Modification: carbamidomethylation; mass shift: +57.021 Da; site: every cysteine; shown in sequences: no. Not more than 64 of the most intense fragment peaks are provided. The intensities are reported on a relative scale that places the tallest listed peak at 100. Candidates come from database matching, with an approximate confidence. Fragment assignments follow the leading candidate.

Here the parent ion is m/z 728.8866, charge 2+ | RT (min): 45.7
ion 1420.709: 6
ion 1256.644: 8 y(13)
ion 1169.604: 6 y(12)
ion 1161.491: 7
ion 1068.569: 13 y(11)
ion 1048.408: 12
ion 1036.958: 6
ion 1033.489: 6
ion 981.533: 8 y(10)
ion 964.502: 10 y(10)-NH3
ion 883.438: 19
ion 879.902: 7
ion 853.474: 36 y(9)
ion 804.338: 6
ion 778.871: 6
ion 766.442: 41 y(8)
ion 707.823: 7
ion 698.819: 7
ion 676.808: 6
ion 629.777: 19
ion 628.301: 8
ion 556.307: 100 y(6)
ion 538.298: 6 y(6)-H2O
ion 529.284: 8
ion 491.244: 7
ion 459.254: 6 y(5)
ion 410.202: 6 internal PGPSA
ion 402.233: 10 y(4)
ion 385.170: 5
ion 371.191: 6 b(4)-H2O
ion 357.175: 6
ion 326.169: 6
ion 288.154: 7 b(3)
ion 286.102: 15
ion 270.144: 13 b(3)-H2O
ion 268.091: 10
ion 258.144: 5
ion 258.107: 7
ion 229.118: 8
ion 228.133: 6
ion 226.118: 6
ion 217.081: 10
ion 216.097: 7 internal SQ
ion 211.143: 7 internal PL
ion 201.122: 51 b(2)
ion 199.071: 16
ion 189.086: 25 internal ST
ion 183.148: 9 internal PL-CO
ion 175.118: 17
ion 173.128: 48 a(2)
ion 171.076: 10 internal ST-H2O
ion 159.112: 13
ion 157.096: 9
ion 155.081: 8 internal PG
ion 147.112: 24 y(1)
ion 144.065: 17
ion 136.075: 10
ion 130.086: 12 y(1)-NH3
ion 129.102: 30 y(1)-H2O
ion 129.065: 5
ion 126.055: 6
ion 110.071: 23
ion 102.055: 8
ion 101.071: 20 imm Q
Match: SLSTSQSPLPGPSAK - 0.99
Modifications: none; Error: +1.2 ppm; Explained intensity: 60%; Bonds covered: 10 of 14; Observed mass: 1455.759 Da

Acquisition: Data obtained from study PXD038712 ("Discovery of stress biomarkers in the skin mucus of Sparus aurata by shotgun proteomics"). This sample is of Sparus aurata origin. Sample details: material: skin mucus; treatment: hypoxia. Digestion: trypsin. Spectrometer: Q Exactive.